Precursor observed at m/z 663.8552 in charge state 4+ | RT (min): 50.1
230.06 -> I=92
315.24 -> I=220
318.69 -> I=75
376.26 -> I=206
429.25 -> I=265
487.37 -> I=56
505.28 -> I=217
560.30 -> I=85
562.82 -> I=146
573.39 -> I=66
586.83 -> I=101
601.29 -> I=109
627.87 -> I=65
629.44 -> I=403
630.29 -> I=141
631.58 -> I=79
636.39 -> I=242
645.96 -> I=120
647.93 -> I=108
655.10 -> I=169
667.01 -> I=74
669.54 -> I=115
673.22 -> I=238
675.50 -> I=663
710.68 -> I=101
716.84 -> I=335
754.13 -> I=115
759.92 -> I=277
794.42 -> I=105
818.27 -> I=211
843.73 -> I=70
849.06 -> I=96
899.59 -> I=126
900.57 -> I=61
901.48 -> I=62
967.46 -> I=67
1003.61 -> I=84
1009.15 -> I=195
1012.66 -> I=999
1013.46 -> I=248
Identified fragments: 315.24 (b4^2); 318.69 (y3^2); 376.26 (y1); 487.37 (y2-18); 505.28 (y2); 562.82 (b11^3); 601.29 (b12^3 or a4); 629.44 (b4); 630.29 (b4 M+1); 636.39 (y3); 673.22 (b14^3); 675.50 (y13^3); 716.84 (b15^3); 759.92 (b16^3); 818.27 (y15^3); 843.73 (b11^2); 849.06 (y10^2); 899.59 (y11^2); 901.48 (b12^2); 967.46 (y6); 1003.61 (y13-18^2); 1009.15 (b14^2); 1012.66 (y13^2)
Call: SLAK[TMT6plex]PETDK[TMT6plex]EQDSEMEK[TMT6plex]
P(correct): 99%
Mods: a TMT 6/10/11-plex tag on K4, a TMT 6/10/11-plex tag on K9 and a TMT 6/10/11-plex tag on K17
Theoretical neutral mass: 2651.3932 Da
Precursor mass error: -0.6 ppm
Matched intensity: 73%
Cleavages seen: 9 of 16
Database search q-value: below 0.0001
Source protein: Nuclear autoantigenic sperm protein (NASP, P49321)
Residues: 164-180
Neutral mass: 2651.392 Da
Stretches of unproven order: S1-L2, A3-K4, P5-E6, D8-Q11, S13-E14

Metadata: The material is from Homo sapiens. Sample details: strain: SH-SY5Y; material: cell lysate; extract: streptavidin enrichment of probe-labelled proteins. Proteolytic enzyme: trypsin. Recorded with CID fragmentation (instrument: Orbitrap Fusion Lumos). Fragment tolerance: 0.5 m/z.